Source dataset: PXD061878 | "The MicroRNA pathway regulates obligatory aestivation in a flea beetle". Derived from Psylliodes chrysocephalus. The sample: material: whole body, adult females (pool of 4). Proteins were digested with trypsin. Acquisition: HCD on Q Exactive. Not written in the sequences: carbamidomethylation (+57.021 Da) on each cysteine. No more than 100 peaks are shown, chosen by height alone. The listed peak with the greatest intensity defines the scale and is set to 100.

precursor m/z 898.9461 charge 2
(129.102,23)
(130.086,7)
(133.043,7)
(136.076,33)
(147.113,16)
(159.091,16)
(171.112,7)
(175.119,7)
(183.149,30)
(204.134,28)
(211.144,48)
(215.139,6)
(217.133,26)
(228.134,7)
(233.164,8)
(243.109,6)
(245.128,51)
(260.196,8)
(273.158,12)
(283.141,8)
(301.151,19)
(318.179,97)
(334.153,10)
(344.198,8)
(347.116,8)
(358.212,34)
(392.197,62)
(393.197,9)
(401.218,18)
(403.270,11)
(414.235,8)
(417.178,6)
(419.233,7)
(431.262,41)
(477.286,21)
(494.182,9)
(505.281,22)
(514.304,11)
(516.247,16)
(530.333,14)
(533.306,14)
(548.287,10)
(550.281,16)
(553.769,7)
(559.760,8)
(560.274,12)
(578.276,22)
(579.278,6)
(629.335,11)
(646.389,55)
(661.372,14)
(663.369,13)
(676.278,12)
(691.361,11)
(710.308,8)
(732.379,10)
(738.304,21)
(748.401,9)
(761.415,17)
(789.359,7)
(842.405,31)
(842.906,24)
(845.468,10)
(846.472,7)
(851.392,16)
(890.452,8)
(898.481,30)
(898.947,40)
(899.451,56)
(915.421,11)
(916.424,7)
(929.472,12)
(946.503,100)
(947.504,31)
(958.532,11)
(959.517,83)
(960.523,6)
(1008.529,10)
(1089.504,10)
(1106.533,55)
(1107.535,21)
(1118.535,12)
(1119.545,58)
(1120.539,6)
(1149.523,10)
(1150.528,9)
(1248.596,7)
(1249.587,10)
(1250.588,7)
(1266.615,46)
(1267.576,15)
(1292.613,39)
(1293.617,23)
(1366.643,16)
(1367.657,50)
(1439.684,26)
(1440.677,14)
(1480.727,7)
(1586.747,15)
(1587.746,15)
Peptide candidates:
- IPFFWCPTSMVINGK 99%
PTMs: only the fixed ones | Explained intensity: 65% | Protein's organism: Psylliodes chrysocephalus | Neutral mass: 1795.878 Da
Ion assignments: 946.50 -> y9 | 318.18 -> y3 | 392.20 -> int PFF | 899.45 -> parent(2+)+i | 1106.53 -> y10 | 245.13 -> int PF | 211.14 -> b2 | 431.26 -> y4 | 898.95 -> parent(2+) | 1292.61 -> y11 | 358.21 -> b3 | 947.50 -> y9+i | 842.41 -> y14(2+) | 183.15 -> a2 | 204.13 -> y2 | 217.13 -> int PF-CO | 1439.68 -> y12 | 842.91 -> y14(2+)+i | 1293.62 -> y11+i | 129.10 -> y1-H2O | 505.28 -> b4 | 578.28 -> int PFFW | 1107.54 -> y10+i | 477.29 -> a4 | 738.30 -> int PFFWC | 301.15 -> y3-NH3 | 851.39 -> b6 | 1366.64 -> b11 | 516.25 -> int PTSMV | 159.09 -> imm W | 147.11 -> y1 | 1586.75 -> y13 | 1267.58 -> b10 | 1587.75 -> y13+i | 1440.68 -> y12+i | 661.37 -> y6 | 530.33 -> y5 | 663.37 -> a5 | 929.47 -> y9-NH3 | 629.34 -> int PTSMVI | 691.36 -> b5 | 1089.50 -> y10-NH3 | 334.15 -> int FW | 748.40 -> y7 | 393.20 -> int PFF+i | 494.18 -> int FWC | 347.12 -> int WC | 344.20 -> int MVI | 414.24 -> y4-NH3 | 228.13 -> int IN | 553.77 -> y10(2+) | 133.04 -> imm C(cam) | 130.09 -> y1-NH3 | 417.18 -> int PTSM | 579.28 -> int PFFW+i